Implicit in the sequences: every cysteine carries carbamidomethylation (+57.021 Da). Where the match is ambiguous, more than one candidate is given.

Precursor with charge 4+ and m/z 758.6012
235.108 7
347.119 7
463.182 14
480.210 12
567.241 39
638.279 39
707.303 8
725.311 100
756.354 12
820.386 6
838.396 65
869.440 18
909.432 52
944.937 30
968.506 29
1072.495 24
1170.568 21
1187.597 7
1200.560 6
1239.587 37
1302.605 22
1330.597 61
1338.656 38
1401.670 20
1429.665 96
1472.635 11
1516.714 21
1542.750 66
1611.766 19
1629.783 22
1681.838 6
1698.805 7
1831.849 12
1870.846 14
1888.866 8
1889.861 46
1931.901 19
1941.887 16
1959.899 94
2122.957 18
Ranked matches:
  SLHGHSHIVSDCVISSDGAYALSASW(diox)DK (prob. 85%)
Modified residues: dioxidation on W26; Precursor error: -0.7 ppm; Species: Verticillium dahliae; Residues whose order the peaks leave open: S1-H7, S10-D11, S16-D17, W26-K28
Explained peaks: 235.108 (int. AY); 347.119 (int. SSDG); 463.182 (y3-NH3); 480.210 (y3); 567.241 (y4); 638.279 (y5); 707.303 (y6-H2O); 725.311 (y6); 756.354 (b7); 820.386 (y7-H2O); 838.396 (y7); 869.440 (b8); 909.432 (y8); 944.937 (b18 2+); 968.506 (b9); 1072.495 (y9); 1170.568 (b11); 1200.560 (y11); 1302.605 (a12); 1330.597 (b12); 1401.670 (a13); 1429.665 (b13); 1542.750 (b14); 1611.766 (b15-H2O); 1629.783 (b15); 1698.805 (b16-H2O); 1831.849 (b17); 1870.846 (b18-H2O); 1888.866 (b18); 1931.901 (a19); 1941.887 (b19-H2O); 1959.899 (b19); 2122.957 (b20)

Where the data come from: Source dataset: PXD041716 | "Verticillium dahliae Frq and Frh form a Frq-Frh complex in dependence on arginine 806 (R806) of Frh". Sampled organism(s): Verticillium dahliae JR2. Recorded for this sample: strain: JR2; material: mycelium; medium: simulated xylem medium; time: 2 days; extract: GFP pull-down eluate. Enzyme: trypsin. Acquisition instrument: Q Exactive HF. The software merged each recognised isotope cluster into one peak at charge 1.